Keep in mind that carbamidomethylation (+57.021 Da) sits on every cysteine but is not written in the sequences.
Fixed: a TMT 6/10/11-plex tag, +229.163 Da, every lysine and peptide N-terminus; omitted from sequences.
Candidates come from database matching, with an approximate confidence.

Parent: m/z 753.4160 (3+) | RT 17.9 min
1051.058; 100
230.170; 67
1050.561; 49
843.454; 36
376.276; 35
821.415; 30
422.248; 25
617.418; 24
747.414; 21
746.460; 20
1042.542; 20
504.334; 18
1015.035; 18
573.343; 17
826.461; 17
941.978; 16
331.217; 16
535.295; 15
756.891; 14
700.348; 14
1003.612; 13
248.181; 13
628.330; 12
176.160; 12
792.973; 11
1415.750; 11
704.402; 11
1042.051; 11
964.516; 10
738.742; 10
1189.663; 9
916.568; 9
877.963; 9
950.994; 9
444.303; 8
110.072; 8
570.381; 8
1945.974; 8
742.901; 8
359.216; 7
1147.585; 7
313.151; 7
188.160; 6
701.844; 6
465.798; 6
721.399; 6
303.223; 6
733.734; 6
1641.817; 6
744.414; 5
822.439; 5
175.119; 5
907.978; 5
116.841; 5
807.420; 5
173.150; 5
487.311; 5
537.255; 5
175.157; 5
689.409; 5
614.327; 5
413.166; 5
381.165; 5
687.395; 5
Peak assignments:
| m/z | ion |
|---|---|
| 230.170 | intact tag |
| 303.223 | a1 |
| 331.217 | b1 |
| 376.276 | y1 |
| 413.166 | int PEGE |
| 422.248 | b5 2+ |
| 444.303 | b2 |
| 487.311 | y2-NH3 |
| 504.334 | y2 |
| 535.295 | b7 2+ |
| 573.343 | b3 |
| 617.418 | y3 |
| 628.330 | b9 2+ |
| 687.395 | b4 |
| 700.348 | b11 2+ |
| 746.460 | y4 |
| 747.414 | p-H2O 3+ |
| 756.891 | b12 2+ |
| 821.415 | b13 2+ |
| 826.461 | b5-NH3 |
| 843.454 | y13 2+ |
| 877.963 | b14 2+ |
| 907.978 | y14 2+ |
| 916.568 | y6 |
| 941.978 | b15 2+ |
| 964.516 | y15 2+ |
| 1003.612 | y7 |
| 1189.663 | y9 |
| 1415.750 | y11 |
| 1641.817 | b13 |
Proposed peptide: TIENRPEGESGIELQK (very high, 99%)
Modified residues: only the fixed ones | Monoisotopic mass: 2257.2320 Da | Precursor error: -2.6 ppm | Source protein: phosphatidylinositol-3,5-bisphosphate 3-phosphatase (MTMR3, A0A8V0X4W3) | Position in protein: 928-943 | Taxon: Gallus gallus | Precursor neutral mass: 2257.226 Da | Order not fixed by the main ion series: P6-E7, G8-E9

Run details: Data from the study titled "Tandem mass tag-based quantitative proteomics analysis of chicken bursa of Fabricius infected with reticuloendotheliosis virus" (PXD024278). The origin of the sample is Gallus gallus. Sample conditions: strain: specific-pathogen-free chicken; material: bursa of Fabricius; fraction: 5. The digesting enzyme was trypsin. How were the spectra acquired? On Q Exactive Plus, using HCD.